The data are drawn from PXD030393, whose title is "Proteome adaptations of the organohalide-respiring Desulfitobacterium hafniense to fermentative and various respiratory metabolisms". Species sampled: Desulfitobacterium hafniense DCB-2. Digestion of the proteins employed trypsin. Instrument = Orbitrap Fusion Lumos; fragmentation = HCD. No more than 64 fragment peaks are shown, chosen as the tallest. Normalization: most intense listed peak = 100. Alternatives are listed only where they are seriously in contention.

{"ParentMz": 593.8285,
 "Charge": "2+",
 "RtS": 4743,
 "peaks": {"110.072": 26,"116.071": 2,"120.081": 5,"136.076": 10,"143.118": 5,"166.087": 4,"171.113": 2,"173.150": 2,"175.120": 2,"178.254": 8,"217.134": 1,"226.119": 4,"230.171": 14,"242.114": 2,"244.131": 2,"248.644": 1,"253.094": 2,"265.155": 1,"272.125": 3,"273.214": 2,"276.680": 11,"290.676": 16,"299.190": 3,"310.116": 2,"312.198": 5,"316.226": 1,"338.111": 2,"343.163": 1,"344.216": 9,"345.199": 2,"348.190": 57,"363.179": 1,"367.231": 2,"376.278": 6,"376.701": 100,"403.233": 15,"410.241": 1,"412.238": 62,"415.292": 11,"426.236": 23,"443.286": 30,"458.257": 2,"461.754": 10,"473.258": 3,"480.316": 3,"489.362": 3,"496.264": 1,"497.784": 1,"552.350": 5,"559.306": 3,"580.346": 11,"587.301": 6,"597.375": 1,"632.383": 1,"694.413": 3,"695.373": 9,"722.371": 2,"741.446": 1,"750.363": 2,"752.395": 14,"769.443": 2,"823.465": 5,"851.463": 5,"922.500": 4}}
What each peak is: 166.087 [y_1 +F], 265.155 [y_2 +V], 344.216 [b_1 +[+229.1629]-N], 443.286 [b_2 +V], 580.346 [b_3 +H], 695.373 [b_4 +D], 348.190 [b_4++], 752.395 [b_5 +G], 376.701 [b_5++], 851.463 [b_6 +V], 426.236 [b_6++], 922.500 [b_7 +A], 461.754 [b_7++], 415.292 [a_2], 552.350 [a_3], 823.465 [a_6], 143.118 [internal-VA-CO], 171.113 [internal-VA], 253.094 [internal-HD], 272.125 [internal-DGV], 310.116 [internal-HDG], 343.163 [internal-DGVA], 110.072 [immonium H], 120.081 [immonium F], 230.171 [cleaved tag]
Best candidate: [+229.1629]-NVHDGVAVF 99%
PTMs: a TMT 6/10/11-plex tag on the N-terminus | Molecular formula: C51[13C]4H84N13[15N]O15 | Monoisotopic mass: 1185.6345 Da | Precursor error: +6.7 ppm | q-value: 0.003 | Protein: Iron-containing alcohol dehydrogenase (Dhaf_0514, B8FUT5) | Location: 80-88 | Organism: Desulfitobacterium hafniense | Neutral mass: 1185.642 Da | Specificity: one end was not made by the enzyme